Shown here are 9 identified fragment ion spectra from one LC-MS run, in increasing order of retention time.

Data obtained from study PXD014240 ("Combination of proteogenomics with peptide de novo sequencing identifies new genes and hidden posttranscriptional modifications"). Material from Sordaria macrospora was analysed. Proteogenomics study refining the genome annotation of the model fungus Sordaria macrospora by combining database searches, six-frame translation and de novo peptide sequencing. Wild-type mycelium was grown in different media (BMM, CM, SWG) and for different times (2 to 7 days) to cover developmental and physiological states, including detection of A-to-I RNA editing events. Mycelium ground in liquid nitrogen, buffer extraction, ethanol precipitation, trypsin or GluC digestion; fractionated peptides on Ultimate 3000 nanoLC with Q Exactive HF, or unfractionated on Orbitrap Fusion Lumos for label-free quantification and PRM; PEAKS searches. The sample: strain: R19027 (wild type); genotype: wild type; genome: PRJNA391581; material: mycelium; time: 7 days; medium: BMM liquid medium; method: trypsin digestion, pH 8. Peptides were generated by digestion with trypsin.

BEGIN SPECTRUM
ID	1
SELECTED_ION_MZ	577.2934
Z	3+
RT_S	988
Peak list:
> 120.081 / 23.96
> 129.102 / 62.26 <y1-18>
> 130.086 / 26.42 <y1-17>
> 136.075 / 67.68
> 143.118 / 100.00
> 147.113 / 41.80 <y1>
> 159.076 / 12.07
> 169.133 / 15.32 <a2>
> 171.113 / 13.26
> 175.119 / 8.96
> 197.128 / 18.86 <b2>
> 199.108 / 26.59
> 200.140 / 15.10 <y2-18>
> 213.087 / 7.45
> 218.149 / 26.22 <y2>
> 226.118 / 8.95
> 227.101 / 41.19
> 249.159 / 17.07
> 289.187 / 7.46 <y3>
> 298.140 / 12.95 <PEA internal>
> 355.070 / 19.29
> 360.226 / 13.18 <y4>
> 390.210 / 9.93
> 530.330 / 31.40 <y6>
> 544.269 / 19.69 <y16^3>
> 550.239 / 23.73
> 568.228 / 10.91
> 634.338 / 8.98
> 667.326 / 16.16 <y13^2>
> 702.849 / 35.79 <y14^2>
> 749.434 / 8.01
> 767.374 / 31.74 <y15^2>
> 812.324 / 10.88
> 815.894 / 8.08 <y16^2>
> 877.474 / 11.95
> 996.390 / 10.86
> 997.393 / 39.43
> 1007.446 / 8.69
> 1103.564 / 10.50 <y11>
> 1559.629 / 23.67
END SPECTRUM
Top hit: VPEATEDDTNKAVAAAK
Certainty: confident, 99%
Formula: C72H120N20O29 | Protein's organism: Sordaria macrospora

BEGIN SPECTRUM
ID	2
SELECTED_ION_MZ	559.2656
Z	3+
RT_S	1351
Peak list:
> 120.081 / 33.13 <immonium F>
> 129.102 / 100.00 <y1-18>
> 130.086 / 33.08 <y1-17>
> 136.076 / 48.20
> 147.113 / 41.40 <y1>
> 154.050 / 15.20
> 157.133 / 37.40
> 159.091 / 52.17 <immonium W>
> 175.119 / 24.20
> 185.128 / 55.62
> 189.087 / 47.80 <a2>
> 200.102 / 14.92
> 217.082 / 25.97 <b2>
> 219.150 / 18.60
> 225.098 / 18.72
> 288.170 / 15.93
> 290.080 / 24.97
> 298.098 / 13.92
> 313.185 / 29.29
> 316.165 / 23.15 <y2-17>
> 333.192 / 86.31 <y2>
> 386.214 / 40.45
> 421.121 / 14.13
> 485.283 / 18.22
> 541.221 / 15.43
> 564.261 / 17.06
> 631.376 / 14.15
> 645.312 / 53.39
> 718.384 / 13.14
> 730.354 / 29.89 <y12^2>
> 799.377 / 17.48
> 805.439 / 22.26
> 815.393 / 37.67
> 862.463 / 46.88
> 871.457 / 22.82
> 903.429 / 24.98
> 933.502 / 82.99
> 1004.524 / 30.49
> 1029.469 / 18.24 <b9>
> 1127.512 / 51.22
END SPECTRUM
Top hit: SESHDRVFAQADWK
Certainty: probable, 90%
Formula: C73H106N22O24 | Protein's organism: Sordaria macrospora

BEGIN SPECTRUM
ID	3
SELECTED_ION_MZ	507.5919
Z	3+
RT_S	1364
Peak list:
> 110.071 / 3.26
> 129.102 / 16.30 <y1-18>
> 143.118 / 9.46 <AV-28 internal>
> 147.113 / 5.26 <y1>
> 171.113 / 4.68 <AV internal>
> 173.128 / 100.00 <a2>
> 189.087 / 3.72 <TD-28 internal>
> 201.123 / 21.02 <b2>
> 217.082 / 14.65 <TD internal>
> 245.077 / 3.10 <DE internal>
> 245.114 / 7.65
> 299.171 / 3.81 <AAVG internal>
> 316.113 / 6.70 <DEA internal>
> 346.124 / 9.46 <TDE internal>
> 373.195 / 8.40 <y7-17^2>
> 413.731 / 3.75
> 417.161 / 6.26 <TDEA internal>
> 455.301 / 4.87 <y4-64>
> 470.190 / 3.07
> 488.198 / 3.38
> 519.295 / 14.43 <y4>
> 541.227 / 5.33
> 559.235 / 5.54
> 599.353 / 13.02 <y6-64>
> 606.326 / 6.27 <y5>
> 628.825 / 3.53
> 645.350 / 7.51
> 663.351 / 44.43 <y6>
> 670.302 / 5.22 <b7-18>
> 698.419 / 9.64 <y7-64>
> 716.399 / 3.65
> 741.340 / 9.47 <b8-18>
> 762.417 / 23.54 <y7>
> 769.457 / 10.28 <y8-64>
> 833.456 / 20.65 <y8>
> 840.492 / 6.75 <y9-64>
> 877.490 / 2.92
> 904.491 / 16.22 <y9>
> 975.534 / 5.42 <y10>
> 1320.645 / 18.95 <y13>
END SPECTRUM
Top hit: SLTDEAAAVGSPM(ox)KK
Certainty: confident, 99%
Formula: C63H109N17O24S | Protein's organism: Sordaria macrospora

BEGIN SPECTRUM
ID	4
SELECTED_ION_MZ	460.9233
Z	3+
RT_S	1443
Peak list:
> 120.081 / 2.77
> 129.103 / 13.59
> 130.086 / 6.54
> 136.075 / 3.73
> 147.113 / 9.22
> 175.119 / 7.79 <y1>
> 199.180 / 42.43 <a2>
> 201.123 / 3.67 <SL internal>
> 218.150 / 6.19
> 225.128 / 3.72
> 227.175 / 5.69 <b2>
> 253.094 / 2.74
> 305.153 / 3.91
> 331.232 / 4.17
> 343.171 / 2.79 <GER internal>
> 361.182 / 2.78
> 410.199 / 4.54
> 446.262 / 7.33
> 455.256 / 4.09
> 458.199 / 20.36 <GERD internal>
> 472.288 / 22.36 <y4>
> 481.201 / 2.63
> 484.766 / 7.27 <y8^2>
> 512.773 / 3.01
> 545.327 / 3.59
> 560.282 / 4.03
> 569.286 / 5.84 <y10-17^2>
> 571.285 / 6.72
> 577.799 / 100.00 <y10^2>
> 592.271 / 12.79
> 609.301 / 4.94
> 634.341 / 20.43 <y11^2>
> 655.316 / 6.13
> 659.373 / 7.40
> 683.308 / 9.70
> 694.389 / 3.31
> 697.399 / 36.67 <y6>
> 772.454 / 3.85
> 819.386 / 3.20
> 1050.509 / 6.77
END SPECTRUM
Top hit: LIGERDPQPSLR
Certainty: confident, 99%
Formula: C59H101N19O19 | Protein's organism: Sordaria macrospora

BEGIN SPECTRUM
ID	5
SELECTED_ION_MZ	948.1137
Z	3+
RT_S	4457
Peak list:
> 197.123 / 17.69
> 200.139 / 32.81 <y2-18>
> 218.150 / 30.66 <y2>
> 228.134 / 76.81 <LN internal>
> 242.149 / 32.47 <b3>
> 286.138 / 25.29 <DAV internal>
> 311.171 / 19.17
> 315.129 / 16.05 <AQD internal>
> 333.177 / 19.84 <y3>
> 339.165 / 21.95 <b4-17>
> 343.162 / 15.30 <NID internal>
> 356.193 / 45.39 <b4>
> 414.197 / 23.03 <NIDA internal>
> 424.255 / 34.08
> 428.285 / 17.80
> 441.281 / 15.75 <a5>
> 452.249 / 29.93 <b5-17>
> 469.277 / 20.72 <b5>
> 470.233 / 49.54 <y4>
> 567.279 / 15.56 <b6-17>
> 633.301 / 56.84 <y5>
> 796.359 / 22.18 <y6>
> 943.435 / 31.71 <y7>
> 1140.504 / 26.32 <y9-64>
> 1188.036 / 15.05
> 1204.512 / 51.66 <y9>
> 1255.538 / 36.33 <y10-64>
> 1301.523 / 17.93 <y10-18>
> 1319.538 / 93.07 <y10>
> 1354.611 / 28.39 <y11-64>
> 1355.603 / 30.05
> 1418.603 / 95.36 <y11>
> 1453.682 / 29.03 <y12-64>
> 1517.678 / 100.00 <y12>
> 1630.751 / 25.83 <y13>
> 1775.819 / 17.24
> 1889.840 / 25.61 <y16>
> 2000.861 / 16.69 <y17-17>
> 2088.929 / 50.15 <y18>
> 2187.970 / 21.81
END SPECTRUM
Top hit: GALNIDAVAQDGSIVVDNM(ox)FYYHDAK
Certainty: confident, 99%
Formula: C125H188N32O42S | Protein's organism: Sordaria macrospora

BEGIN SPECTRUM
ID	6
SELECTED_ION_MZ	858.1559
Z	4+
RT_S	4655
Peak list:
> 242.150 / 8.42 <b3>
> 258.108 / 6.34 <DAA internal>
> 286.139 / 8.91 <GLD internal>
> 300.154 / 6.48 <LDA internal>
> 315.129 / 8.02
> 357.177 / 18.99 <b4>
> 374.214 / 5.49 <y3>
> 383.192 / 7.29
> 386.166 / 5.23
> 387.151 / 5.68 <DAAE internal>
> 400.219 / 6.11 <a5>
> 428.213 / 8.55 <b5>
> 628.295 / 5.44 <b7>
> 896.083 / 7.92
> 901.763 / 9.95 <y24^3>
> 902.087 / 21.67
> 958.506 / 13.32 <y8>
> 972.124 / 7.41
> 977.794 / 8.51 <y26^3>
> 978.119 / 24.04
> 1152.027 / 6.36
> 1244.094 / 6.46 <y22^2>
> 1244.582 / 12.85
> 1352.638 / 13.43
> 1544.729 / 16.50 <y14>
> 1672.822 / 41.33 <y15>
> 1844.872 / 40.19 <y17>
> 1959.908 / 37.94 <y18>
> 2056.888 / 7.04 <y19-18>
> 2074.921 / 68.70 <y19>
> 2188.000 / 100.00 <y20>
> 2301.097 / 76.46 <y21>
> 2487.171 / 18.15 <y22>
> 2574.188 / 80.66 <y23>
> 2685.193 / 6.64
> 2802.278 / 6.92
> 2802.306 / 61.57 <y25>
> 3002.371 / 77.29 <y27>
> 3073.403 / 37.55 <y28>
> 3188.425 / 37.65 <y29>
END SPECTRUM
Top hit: AGLDAAEVESWLLDDGDKGGEEVDREVAEAQR
Certainty: confident, 99%
Formula: C143H225N41O57 | Protein's organism: Sordaria macrospora

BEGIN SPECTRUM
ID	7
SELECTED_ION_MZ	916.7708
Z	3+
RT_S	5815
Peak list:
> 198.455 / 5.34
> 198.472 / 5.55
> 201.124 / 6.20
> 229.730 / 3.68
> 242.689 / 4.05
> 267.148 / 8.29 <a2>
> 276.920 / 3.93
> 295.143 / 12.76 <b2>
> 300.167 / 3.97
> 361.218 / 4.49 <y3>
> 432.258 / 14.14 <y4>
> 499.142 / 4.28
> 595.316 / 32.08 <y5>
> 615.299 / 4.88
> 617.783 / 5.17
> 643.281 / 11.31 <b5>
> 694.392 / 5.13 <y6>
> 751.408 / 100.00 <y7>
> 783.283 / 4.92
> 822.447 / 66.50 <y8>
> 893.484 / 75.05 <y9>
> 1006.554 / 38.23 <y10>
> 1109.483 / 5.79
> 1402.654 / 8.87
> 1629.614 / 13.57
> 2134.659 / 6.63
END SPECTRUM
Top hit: FFANYYSSQSTMSDLIAAGVYASVR
Certainty: probable, 90%
Formula: C124H182N30O39S | Protein's organism: Sordaria macrospora

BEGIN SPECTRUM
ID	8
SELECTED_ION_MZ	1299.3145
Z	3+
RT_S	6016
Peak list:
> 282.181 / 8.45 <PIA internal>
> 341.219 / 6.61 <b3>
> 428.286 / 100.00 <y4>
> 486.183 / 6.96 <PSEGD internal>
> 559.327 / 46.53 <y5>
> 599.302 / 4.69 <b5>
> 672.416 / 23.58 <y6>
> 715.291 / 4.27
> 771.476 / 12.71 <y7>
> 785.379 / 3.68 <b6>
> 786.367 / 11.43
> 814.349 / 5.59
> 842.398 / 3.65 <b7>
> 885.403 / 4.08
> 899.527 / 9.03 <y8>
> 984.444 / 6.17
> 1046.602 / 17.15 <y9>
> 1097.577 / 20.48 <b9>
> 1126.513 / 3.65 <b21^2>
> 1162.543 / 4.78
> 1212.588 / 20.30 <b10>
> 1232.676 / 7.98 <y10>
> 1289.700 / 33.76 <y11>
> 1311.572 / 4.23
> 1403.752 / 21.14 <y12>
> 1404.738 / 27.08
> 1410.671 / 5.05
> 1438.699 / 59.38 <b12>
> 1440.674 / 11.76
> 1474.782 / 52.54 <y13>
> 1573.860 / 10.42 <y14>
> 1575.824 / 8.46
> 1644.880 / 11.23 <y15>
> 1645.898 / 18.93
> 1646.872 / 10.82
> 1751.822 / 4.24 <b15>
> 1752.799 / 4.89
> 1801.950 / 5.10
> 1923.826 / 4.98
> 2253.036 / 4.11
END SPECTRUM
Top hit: VLQEEWGVRDPEPSEGDTAGVAVANGWFQVIMPIAK
Certainty: confident, 99%
Formula: C175H267N45O54S | Protein's organism: Sordaria macrospora

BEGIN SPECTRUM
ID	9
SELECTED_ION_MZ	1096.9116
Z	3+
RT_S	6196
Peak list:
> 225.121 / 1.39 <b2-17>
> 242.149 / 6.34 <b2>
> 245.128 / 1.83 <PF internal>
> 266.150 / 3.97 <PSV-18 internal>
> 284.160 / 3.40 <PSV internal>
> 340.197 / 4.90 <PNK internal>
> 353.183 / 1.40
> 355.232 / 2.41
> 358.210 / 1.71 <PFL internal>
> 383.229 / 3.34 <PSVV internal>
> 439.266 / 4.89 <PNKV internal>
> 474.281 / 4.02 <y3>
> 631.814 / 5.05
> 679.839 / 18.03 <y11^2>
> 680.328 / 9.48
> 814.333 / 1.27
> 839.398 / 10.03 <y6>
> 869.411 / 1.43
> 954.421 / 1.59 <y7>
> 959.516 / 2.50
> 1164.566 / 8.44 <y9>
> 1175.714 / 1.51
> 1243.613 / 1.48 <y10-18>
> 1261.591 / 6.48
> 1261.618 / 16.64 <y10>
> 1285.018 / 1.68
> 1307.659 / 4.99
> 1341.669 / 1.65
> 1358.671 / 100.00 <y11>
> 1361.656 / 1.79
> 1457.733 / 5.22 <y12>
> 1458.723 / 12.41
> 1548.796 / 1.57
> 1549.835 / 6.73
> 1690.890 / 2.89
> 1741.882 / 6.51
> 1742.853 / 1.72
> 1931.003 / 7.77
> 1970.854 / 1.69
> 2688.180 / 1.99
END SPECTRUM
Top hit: LQPNKVPFLYNFSPSVVPPPIDYSDWIR
Certainty: probable, 90%
Formula: C158H230N36O41 | Protein's organism: Sordaria macrospora